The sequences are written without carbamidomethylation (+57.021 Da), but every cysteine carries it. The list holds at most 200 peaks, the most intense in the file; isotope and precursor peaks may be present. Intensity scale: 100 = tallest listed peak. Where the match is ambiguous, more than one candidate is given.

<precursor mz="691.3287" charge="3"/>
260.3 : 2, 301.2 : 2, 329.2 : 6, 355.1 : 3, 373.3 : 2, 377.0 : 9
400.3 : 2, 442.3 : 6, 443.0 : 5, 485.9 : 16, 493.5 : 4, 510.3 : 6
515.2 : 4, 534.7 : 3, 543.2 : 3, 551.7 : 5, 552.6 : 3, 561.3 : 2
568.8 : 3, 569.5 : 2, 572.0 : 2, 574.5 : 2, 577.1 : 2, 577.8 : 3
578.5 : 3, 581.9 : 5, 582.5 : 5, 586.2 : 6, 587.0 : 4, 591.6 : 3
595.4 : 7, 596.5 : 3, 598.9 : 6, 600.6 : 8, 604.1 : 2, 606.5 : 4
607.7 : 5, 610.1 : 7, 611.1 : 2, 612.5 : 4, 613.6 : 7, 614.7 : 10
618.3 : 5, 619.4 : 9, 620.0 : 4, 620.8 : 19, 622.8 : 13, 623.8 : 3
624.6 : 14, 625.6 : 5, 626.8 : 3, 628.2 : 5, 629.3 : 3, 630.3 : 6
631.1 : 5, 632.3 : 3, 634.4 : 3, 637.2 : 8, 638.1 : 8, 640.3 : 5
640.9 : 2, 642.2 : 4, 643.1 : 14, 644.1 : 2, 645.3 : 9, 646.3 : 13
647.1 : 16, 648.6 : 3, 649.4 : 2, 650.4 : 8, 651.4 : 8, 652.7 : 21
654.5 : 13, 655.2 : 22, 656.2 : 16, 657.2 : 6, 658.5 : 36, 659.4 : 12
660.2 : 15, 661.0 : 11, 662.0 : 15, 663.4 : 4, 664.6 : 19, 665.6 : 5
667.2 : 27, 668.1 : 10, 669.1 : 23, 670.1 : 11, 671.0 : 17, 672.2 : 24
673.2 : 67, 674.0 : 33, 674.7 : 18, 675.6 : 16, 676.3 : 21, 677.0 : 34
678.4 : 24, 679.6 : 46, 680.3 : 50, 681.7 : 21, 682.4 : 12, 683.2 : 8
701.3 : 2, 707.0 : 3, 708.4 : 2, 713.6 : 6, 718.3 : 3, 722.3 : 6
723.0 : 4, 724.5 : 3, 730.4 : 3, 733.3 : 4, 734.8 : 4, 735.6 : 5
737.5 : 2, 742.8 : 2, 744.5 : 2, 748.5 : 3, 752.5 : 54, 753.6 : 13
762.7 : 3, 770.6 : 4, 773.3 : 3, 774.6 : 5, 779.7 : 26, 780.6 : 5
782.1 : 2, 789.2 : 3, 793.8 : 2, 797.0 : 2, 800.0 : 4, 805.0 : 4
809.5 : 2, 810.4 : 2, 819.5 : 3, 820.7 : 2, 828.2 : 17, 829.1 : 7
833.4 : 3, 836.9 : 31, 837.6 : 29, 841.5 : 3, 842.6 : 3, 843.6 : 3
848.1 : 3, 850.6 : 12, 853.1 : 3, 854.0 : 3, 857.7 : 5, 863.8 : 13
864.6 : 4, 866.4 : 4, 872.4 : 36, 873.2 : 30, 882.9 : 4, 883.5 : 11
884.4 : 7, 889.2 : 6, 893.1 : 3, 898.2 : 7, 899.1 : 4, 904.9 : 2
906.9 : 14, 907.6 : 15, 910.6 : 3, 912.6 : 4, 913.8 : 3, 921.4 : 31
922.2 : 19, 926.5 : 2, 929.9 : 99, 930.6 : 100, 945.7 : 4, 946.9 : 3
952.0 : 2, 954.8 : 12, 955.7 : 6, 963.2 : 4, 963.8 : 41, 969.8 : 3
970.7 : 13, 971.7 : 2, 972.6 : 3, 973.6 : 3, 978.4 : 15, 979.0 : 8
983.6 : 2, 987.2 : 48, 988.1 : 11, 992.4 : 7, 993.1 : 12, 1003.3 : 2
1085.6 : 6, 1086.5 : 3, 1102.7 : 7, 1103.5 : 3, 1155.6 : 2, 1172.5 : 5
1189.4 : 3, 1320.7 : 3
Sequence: VNDADNTKEDSMGANHILK
Estimated confidence: very strong
Molecular formula: C84H138N26O33S
Monoisotopic mass: 2070.9640 Da
Mass error: +0.1 ppm
Explained intensity: 30%
Cleavages seen: 15 of 18
From protein: Serine/threonine-protein kinase SKY1 (SKY1, Q03656)
Location: 209-227
Organism: Saccharomyces cerevisiae
Fragment matches: 929.9 (y17 2+); 752.5 (y7); 680.3 (b13-H2O 2+); 987.2 (y18 2+); 963.8 (b18 2+); 658.5 (y18 3+); 872.4 (y16 2+); 836.9 (y15 2+); 779.7 (y14 2+); 678.4 (y6-NH3); 672.2 (y12 2+); 906.9 (b17 2+); 624.6 (y5); 753.6 (y7 13C); 970.7 (y9); 850.6 (b16 2+); 883.5 (y8); 884.4 (y8 13C); 510.3 (y4); 329.2 (b3); 1085.6 (y10); 625.6 (y5 13C); 515.2 (b5); 1189.4 (b11); 730.4 (b7); 1086.5 (y10 13C); 400.3 (b4); 971.7 (y9 13C); 373.3 (y3); 301.2 (a3)

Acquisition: The sample originates from Saccharomyces cerevisiae. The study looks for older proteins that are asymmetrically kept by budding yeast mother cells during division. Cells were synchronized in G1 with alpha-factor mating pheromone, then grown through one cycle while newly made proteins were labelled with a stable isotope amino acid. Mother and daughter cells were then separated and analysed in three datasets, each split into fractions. Recorded for this sample: material: mother cells; treatment: alpha-factor synchronization; time: one cell cycle after G1 release; fraction: fraction 5. Digestion was done with trypsin. Recorded on LTQ Orbitrap. Fragment m/z values are accurate only to about 0.5.